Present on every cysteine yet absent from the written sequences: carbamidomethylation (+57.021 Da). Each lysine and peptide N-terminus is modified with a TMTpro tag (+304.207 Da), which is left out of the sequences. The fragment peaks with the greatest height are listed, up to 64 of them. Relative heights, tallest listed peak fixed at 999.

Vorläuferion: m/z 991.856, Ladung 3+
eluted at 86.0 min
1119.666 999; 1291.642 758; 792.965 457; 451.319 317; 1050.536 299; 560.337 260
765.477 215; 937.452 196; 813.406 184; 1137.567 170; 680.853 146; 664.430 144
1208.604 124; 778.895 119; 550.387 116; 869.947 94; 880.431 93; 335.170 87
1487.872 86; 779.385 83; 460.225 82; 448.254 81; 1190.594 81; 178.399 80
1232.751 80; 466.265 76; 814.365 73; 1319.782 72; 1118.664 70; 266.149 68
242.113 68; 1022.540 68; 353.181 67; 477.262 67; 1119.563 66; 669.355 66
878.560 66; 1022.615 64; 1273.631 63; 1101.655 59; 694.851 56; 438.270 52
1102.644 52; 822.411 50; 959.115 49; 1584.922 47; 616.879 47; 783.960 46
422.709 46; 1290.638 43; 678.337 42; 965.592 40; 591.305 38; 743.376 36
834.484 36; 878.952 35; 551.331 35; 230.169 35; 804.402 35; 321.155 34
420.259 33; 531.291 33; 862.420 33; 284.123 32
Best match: GDGGSTTGLSAT[+79.9663]PPASLPGSLTNVK [high]
Monoisotopic mass: 2972.5353 Da
Backbone bonds with an ion: 21 of 24
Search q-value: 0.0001
Source protein: Serine/threonine-protein kinase B-raf (BRAF, P15056)
Position in protein: 390-414
Neutral mass: 2972.546 Da
Order taken from the database: G1-D2, P14-A15
Interpreted peaks:
1119.666  y8
1291.642  b12-H3PO4
792.965  y13 2+
451.319  y1
1050.536  b9
560.337  y8 2+
765.477  y4
937.452  b8
1137.567  b10
664.430  y3
1208.604  b11
550.387  y2
880.431  b7
1487.872  y12
779.385  b6
1190.594  b11-H2O
1232.751  y9
466.265  internal PPASL
1319.782  y10
266.149  internal PPA
242.113  internal PGS
1022.540  a9
353.181  internal PPAS
477.262  b2
1119.563  b10-H2O
878.560  y5
1022.615  y7
1101.655  y8-H2O
1102.644  y8-NH3
1584.922  y13
616.879  y9 2+
783.960  y13-H2O 2+
678.337  b5
965.592  y6
591.305  b4
834.484  y14-H3PO4 2+
551.331  y8-H2O 2+
862.420  b7-H2O

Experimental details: In terms of species, the sample is from Homo sapiens. Conditions of this sample: extract: phosphopeptide enrichment (Fe-NTA). Digestion protease: trypsin. Acquisition: HCD on Orbitrap Fusion Lumos.